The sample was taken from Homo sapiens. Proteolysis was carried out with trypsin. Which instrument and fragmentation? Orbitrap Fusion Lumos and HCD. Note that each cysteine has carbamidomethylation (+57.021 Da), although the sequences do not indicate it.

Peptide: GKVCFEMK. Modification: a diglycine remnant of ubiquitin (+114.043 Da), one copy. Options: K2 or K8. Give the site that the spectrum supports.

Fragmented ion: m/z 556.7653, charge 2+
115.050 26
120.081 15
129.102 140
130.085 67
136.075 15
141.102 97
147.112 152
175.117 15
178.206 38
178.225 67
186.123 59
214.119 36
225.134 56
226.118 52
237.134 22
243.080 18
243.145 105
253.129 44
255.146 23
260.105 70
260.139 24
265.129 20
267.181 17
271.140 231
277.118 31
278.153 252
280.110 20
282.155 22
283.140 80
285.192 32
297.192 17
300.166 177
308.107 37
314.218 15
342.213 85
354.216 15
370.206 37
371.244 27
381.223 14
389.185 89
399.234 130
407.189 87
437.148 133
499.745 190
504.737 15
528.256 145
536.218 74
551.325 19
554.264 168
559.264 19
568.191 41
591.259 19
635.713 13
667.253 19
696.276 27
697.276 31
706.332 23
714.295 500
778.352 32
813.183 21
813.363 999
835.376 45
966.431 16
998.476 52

y2 at 278.153, y5 at 714.295 and y6 at 813.363 can be explained by K2 but not by K8. The modification lies on K2, hence GK(gg)VCFEMK.

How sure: confident
Fragment annotation: 120.081 F immonium | 129.102 y1-18 | 130.085 y1-17 | 147.112 y1 | 260.105 int(VC) | 277.118 int(FE) | 278.153 y2 | 280.110 int(CF-28) | 282.155 b2-18 | 283.140 b2-17 | 300.166 b2 | 308.107 int(CF) | 314.218 int(K(gg)V-28) | 342.213 int(K(gg)V) | 371.244 a3 | 381.223 b3-18 | 389.185 y3-18 | 399.234 b3 | 437.148 int(CFE) | 528.256 y7(2+) | 536.218 int(VCFE) | 554.264 y4 | 559.264 b4 | 568.191 int(CFEM) | 706.332 b5 | 714.295 y5 | 813.363 y6 | 835.376 b6